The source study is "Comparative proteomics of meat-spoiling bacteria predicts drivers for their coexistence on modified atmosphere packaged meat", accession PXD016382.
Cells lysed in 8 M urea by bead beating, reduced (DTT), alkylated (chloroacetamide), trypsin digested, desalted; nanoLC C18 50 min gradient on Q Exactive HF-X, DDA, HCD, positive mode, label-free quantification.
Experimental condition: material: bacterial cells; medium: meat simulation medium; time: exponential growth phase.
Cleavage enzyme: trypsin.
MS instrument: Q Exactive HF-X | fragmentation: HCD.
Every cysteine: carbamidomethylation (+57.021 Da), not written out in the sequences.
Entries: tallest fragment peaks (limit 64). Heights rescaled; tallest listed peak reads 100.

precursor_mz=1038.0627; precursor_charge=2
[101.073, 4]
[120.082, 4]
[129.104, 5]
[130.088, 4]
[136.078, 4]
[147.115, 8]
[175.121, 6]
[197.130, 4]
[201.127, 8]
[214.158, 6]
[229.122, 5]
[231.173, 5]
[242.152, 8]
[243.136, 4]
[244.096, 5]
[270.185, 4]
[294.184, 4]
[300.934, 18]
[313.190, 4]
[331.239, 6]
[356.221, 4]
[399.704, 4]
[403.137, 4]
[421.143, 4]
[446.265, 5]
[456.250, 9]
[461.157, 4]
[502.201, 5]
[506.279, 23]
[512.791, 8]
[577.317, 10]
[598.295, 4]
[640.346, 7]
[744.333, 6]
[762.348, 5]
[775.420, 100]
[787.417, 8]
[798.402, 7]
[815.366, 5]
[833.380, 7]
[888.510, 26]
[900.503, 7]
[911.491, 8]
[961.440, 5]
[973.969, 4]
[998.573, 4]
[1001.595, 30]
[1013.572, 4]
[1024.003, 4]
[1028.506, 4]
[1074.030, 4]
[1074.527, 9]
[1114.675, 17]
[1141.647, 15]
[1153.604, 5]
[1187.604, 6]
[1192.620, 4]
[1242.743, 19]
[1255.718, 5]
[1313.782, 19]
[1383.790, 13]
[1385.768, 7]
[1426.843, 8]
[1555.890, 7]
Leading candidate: GM[+15.9949]DTVELAQILLPTAPSFR
Assignment confidence: firm, 99%
Lower-ranked matches: nothing close
Modified residues: oxidation on M2
Formula: C92H151N23O29S
Mass error: +16.4 ppm
Explained intensity: 63%
Bond coverage: 12 of 18
Precursor neutral mass: 2074.111 Da
Peak identities:
775.420: y7+
1001.595: y9+
888.510: y8+
506.279: y4+
1313.782: y12+
1242.743: y11+
1114.675: y10+
577.317: y5+
1074.527: b10+
201.127: internal TV
1426.843: y13+
242.152: internal QI
833.380: b8+
1555.890: y14+
744.333: b7-H2O+
1187.604: b11+
214.158: internal QI-CO
175.121: y1+
762.348: b7+
815.366: b8-H2O+
502.201: b5-H2O+
961.440: b9+
229.122: internal VE
243.136: internal EL
101.073: Imm-Q
120.082: Imm-F
313.190: internal LAQ
421.143: b4+
403.137: b4-H2O+